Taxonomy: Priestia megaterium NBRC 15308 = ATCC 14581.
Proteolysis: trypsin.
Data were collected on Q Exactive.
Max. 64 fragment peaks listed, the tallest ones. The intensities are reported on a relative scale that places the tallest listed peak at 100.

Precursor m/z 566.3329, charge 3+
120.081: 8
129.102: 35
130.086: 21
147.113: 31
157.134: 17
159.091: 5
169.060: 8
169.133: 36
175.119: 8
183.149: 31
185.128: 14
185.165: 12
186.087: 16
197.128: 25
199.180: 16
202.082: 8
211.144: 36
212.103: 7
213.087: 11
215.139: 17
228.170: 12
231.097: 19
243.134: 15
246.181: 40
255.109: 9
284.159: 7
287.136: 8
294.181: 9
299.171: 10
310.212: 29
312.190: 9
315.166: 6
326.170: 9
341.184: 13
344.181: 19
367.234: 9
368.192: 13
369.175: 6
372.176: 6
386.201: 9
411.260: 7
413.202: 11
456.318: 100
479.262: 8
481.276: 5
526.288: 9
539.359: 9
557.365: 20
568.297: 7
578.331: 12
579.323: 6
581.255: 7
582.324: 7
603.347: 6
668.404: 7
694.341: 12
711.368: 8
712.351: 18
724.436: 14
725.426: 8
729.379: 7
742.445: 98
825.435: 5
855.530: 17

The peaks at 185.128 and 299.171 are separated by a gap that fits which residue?
The gap equals 114.043 and corresponds to asparagine (N), which has a residue mass of 114.043.

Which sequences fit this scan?
IANSITELIGQTPIVK
Match probability: 99%

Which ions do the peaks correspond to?
129.102 → y1-H2O
130.086 → y1-NH3
147.113 → y1
157.134 → a2
183.149 → int PI-CO
185.128 → b2
186.087 → int AN
197.128 → int IT-H2O
202.082 → int NS
211.144 → int PI
213.087 → int TE-H2O
215.139 → int IT
228.170 → y2-H2O
231.097 → int TE
243.134 → int EL
246.181 → y2
287.136 → int GQT
294.181 → int TPI-H2O
299.171 → b3
310.212 → int PIV
312.190 → int TPI
315.166 → int NSI
326.170 → int ITE-H2O
344.181 → int ITE
368.192 → b4-H2O
369.175 → b4-NH3
386.201 → b4
411.260 → int TPIV
456.318 → y4
481.276 → b5-H2O
539.359 → y5-H2O
557.365 → y5
582.324 → b6-H2O
668.404 → y6-NH3
711.368 → b7-H2O
712.351 → b7-NH3
724.436 → y7-H2O
729.379 → b7
742.445 → y7
825.435 → b8-NH3
855.530 → y8

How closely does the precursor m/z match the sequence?
The m/z calculates to 566.3330, so the error is -0.1 ppm.

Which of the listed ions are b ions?
b2, b3, b4 and b7.

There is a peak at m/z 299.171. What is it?
m/z 299.171 is assigned as b3, that is, the first 3 residues (IAN), charge 1+.

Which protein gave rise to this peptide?
Cysteine synthase (cysK, A0A0B6AH14), residues 4 to 19.